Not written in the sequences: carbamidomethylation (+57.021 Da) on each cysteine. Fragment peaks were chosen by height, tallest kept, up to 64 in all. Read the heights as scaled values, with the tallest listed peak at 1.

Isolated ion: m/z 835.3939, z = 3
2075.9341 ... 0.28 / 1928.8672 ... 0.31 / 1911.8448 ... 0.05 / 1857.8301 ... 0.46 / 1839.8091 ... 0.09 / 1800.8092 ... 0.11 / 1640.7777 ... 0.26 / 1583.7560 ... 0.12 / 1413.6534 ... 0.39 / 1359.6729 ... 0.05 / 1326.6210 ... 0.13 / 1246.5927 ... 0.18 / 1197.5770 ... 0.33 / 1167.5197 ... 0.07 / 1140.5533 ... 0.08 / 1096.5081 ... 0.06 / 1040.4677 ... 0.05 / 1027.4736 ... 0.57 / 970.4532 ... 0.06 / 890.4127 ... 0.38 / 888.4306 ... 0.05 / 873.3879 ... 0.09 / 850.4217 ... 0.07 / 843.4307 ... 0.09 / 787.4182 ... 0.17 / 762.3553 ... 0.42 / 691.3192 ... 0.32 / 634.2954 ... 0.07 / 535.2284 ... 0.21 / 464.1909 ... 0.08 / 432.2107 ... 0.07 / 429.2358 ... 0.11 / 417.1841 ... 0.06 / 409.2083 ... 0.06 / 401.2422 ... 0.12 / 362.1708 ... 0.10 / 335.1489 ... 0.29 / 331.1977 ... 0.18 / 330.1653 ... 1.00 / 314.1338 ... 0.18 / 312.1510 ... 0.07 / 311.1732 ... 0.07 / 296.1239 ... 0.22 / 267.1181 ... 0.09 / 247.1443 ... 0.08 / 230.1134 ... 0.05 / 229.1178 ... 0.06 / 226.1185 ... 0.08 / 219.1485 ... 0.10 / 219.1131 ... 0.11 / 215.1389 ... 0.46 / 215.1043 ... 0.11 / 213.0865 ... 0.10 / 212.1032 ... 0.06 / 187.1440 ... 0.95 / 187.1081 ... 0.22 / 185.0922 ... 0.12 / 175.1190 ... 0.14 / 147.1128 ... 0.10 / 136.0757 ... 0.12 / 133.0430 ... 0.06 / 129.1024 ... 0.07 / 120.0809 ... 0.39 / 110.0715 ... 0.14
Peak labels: 110.0715 Imm-H, 120.0809 Imm-F, 133.0430 Imm-C(cam), 175.1190 y1+, 187.1081 internal DV-CO, 187.1440 a2+, 215.1043 internal DV, 215.1389 b2+, 219.1131 internal FA, 219.1485 internal VF-CO, 229.1178 internal LD, 247.1443 internal VF, 312.1510 b3-H2O+, 330.1653 b3+, 335.1489 y2+, 362.1708 internal DVF, 401.2422 a4+, 429.2358 b4+, 464.1909 y3+, 535.2284 y4+, 634.2954 y5+, 691.3192 y6+, 762.3553 y7+, 873.3879 y8-NH3+, 890.4127 y8+, 1027.4736 y9+, 1140.5533 y10+, 1197.5770 y11+, 1326.6210 y12+, 1413.6534 y13+, 1583.7560 y15+, 1640.7777 y16+, 1800.8092 y17+, 1839.8091 y18-H2O+, 1857.8301 y18+, 1911.8448 y19-NH3+, 1928.8672 y19+, 2075.9341 y20+
Leading candidate: TLDVFAGCGGLSEGLHQAGVAECR
ID confidence: 99%
Runners-up: n/a
Elemental formula: C104H166N32O36S2
Explained intensity: 79%
Bond coverage: 21 of 23

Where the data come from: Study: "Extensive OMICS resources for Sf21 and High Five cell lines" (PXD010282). Organisms in this study: Spodoptera frugiperda and Trichoplusia ni. Sample details: strain: Sf21; material: cells; extract: tryptic peptides, high pH reversed-phase prefractionated; method: MaxQuant Andromeda peak list, HCD FTMS. Cleaved with trypsin. Processing: isotope clusters collapsed and converted to charge 1; other peaks left as measured.